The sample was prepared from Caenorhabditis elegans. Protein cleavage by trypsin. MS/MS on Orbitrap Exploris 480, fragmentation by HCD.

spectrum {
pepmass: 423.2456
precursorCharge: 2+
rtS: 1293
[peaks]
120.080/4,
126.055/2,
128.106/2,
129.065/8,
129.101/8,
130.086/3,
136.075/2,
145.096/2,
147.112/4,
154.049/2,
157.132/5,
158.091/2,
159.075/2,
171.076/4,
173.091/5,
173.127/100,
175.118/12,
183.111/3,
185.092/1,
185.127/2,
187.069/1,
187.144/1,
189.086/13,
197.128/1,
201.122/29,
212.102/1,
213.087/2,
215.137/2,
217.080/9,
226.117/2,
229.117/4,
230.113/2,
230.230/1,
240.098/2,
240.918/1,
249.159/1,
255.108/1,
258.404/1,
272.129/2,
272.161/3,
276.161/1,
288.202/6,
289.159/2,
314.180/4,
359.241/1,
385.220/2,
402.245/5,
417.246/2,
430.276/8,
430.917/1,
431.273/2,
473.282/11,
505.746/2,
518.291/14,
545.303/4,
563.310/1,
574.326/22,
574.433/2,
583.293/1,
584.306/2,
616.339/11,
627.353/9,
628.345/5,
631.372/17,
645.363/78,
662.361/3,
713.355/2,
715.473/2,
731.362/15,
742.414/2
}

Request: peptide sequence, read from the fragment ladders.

For the precursor at m/z 423.2456 in charge state 2+, the neutral mass is 844.477 Da.

From a start of water plus a proton (19.018), the y ions read from the C-terminal end:
y1 175.118: +156.100 = R
y2 289.159: +114.041 = N
y3 402.245: +113.086 = L/I
y4 473.282: +71.037 = A
y5 574.326: +101.044 = T
y6 645.363: +71.037 = A
From the end of the y ladder to the whole peptide (MH+): 200.12 = a gap that may be L/I + S, or T + V (this step gives no order)

b series read N-terminus first; origin at a proton (1.007):
b2 201.122: +200.115 = a gap that may be L/I + S, or T + V (this step gives no order)
b3 272.161: +71.039 = A

These steps get as far as {200.115}ATALNR, leaving the gaps open. Read L as L or I.

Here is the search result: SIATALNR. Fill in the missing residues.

Gap 200.115 -> SI (200.116)
Whole peptide: calculated 844.477 Da, measured 844.477.

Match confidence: 0.99
Annotated peaks:
ion	m/z
int AT-CO	145.10
int IA-CO	157.13
y1-NH3	158.09
int AT	173.09
a2	173.13
y1	175.12
b2-H2O	183.11
int IA	185.13
b2	201.12
y2-NH3	272.13
b3	272.16
y2	289.16
y6-H2O++	314.18
y3-NH3	385.22
y3	402.25
y4	473.28
y5	574.33
y6-H2O	627.35
y6-NH3	628.35
y6	645.36